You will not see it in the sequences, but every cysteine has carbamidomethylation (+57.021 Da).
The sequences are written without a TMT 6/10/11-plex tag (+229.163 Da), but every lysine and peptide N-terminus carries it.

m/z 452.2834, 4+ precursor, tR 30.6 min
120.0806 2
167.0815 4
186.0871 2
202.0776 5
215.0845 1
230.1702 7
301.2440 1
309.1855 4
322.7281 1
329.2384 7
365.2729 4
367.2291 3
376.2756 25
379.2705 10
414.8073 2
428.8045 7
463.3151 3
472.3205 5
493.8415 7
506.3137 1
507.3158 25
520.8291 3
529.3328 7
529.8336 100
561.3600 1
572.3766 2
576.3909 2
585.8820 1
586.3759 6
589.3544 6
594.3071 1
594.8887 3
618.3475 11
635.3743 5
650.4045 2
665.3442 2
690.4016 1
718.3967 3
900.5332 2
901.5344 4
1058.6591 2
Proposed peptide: KGIVSDIQMK [99%]
Precursor mass error: -0.5 ppm; Matched intensity: 74%; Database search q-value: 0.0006; Observed mass: 1805.104 Da; Order not fixed by the main ion series: K1-G2
Annotation:
529.8336 → b6²⁺
507.3158 → y2
376.2756 → y1
618.3475 → y3-NH3
379.2705 → b3²⁺
230.1702 → whole tag
428.8045 → b4²⁺
586.3759 → b7²⁺
472.3205 → b5²⁺
635.3743 → y3
463.3151 → b5-H2O²⁺
520.8291 → b6-H2O²⁺
1058.6591 → b6
650.4045 → b8²⁺
322.7281 → b2²⁺

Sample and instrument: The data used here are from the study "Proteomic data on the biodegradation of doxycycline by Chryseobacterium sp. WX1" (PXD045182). Origin (species): Chryseobacterium sp. P567. Sample details: strain: WX1; material: cells; time: 24 h; medium: doxycycline degradation medium. The digestion used trypsin. MS2 spectra: HCD, acquired on Orbitrap Exploris 480.